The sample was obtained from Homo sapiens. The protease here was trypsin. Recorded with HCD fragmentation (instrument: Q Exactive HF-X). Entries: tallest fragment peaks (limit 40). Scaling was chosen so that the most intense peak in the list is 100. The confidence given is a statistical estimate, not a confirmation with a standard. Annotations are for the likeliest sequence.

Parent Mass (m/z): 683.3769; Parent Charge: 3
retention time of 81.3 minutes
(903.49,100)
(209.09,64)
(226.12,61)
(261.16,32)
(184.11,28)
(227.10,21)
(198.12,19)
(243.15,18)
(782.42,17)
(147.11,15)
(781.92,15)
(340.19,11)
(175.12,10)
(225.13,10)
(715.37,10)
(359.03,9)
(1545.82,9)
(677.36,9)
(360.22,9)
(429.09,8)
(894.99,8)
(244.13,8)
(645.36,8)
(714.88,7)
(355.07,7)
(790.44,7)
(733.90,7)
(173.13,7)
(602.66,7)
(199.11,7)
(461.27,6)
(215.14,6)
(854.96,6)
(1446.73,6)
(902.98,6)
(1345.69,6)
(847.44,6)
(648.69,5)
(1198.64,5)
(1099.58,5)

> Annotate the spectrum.
147.11 y1, 261.16 y2, 360.22 y3, 461.27 y4, 733.90 y12²⁺, 790.44 y13²⁺, 854.96 y14²⁺, 903.49 y15²⁺, 602.66 y15³⁺, 645.36 y16³⁺, 243.15 b2, 244.13 y2-NH3, 781.92 y13-NH3²⁺, 894.99 y15-NH3²⁺, 225.13 b2-H2O, 226.12 b2-NH3, 199.11 int. PE-CO, 209.09 int. PE-H2O, 227.10 int. PE, 340.19 int. PEI, 782.42 y13-NH3²⁺ iso1

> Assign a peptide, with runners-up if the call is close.
NKPEIFEVIRDVFTVNK (almost certain, 99%)